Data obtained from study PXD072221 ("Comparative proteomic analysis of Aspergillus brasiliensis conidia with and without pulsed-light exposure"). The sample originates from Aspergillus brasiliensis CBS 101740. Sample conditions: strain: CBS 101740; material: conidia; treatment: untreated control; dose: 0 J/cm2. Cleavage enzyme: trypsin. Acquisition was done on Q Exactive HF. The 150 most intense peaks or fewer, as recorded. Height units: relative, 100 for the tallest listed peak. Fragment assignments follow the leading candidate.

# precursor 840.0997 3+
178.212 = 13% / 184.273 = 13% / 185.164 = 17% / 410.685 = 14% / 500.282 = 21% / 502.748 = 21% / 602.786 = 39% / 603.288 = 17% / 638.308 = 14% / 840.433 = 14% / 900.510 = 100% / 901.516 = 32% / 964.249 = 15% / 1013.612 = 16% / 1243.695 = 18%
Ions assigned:
- 900.510: y8+
- 1013.612: y9+ +L
- 1243.695: y11+ +ET
- 410.685: b7++
- 502.748: b9++ +LA
- 602.786: b11++ +AE
- 638.308: b12++ +A
- 500.282: y4-H2O+
- 603.288: b11++ M+1
- 901.516: y8+ M+1
Ranking: {"DAPRHDQLAAEAETLPALTLTER": "90%"}
Modifications: none
Precursor error: -2.0 ppm
Explained intensity: 80%
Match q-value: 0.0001
From protein: Sulfate adenylyltransferase (MET3, A0A1L9V2V9)
Residues: 17-39
Precursor neutral mass: 2517.277 Da